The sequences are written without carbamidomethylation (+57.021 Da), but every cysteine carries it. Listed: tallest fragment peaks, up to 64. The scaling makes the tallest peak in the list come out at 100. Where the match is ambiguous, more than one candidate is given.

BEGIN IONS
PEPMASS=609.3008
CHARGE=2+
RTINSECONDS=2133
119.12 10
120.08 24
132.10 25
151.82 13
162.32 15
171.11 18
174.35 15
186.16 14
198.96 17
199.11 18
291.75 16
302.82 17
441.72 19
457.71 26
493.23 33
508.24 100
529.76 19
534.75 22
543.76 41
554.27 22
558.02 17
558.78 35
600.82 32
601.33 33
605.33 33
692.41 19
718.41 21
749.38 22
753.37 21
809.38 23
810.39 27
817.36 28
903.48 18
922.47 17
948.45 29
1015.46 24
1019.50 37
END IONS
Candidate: TPAAQHFFDAL [high, 99%]
Formula: C57H80N14O16
Mass error: -0.5 ppm
Bonds covered: 6 of 10
Taxon: Ferrimicrobium acidiphilum
Specificity: one end was not made by the enzyme
Stretches of unproven order: A4-F7, F8-D9
Peak identities: 508.24 is b9^2, 543.76 is b10^2, 1019.50 is y9, 558.78 is y10^2, 948.45 is y8, 132.10 is y1, 120.08 is immonium F, 1015.46 is b9, 534.75 is b10-H2O^2, 753.37 is b7, 441.72 is b8-H2O^2, 171.11 is a2, 199.11 is b2

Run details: Species: Ferrimicrobium acidiphilum DSM 19497. Recorded for this sample: strain: DSM 19497; material: cells. Digestion protease: trypsin. Spectra were acquired by HCD fragmentation; the instrument was Orbitrap Fusion.